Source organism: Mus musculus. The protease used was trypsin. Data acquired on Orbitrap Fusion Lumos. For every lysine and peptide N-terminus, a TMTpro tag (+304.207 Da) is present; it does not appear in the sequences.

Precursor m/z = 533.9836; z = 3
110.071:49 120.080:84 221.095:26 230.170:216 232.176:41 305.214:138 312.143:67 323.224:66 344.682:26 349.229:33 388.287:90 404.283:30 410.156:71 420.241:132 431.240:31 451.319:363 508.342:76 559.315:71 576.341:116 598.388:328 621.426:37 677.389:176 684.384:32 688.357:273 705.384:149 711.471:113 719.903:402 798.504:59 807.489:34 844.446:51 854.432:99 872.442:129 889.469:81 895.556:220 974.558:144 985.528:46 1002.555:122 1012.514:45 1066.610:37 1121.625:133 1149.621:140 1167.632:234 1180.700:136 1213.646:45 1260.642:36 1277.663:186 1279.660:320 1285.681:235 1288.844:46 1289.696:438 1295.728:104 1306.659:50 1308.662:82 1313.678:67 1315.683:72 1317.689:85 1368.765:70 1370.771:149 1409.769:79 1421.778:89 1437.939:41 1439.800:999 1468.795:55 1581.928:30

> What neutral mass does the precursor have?
1598.929 Da; that is (m/z − 1.00728) times 3.

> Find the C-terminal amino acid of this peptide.
Residue: lysine (K).

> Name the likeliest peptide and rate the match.
1) DREPSLFK | 0.99

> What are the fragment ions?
[(120.08, "imm F"), (305.21, "whole tag"), (344.68, "b3-NH3²⁺"), (420.24, "b1"), (451.32, "y1"), (559.32, "b2-NH3"), (576.34, "b2"), (598.39, "y2"), (677.39, "a3"), (688.36, "b3-NH3"), (705.38, "b3"), (711.47, "y3"), (798.50, "y4"), (872.44, "b5-NH3"), (889.47, "b5"), (895.56, "y5"), (974.56, "a6"), (985.53, "b6-NH3"), (1002.56, "b6"), (1121.63, "a7"), (1149.62, "b7"), (1180.70, "y7")]